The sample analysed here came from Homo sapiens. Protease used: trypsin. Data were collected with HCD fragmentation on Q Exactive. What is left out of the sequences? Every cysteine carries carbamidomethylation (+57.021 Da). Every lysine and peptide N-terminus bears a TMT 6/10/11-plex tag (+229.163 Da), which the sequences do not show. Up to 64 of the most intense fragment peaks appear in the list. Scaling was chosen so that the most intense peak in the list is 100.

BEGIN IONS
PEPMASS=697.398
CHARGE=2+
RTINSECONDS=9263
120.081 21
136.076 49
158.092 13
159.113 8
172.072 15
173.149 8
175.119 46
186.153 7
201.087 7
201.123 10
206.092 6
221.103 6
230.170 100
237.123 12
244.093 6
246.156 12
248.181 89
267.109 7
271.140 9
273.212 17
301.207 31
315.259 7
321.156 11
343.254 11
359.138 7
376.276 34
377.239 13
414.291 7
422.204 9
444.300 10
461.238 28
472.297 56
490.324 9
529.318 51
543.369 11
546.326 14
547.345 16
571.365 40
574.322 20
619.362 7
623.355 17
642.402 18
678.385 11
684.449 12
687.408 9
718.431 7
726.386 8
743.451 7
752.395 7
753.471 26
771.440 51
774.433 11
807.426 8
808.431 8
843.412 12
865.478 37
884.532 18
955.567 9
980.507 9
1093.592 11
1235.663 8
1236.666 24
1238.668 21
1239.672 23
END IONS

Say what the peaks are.
| m/z | ion |
|---|---|
| 175.119 | y1+ +R |
| 623.355 | y5+ |
| 752.395 | y6+ +E |
| 865.478 | y7+ +I |
| 980.507 | y8+ +D |
| 1093.592 | y9+ +L |
| 301.207 | b1+ +A |
| 414.291 | b2+ +L |
| 529.318 | b3+ +D |
| 642.402 | b4+ +I |
| 771.440 | b5+ +E |
| 884.532 | b6+ +I |
| 955.567 | b7+ +A |
| 158.092 | y1-NH3+ |
| 321.156 | y2-NH3+ |
| 422.204 | y3-NH3+ |
| 273.212 | a1+ |
| 743.451 | a5+ |
| 136.076 | imm. Y |
| 230.170 | cleaved tag |

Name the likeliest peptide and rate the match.
- ALDIEIATYR - fairly high
- ALDLEIATYR - very low
Mass alone cannot separate the I and L versions.

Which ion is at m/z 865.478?
You are looking at y7+ at m/z 865.478, which corresponds to the last 7 residues (IEIATYR), charge 1+.

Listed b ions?
b1, b2, b3, b4, b5, b6 and b7.

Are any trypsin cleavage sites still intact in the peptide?
None present.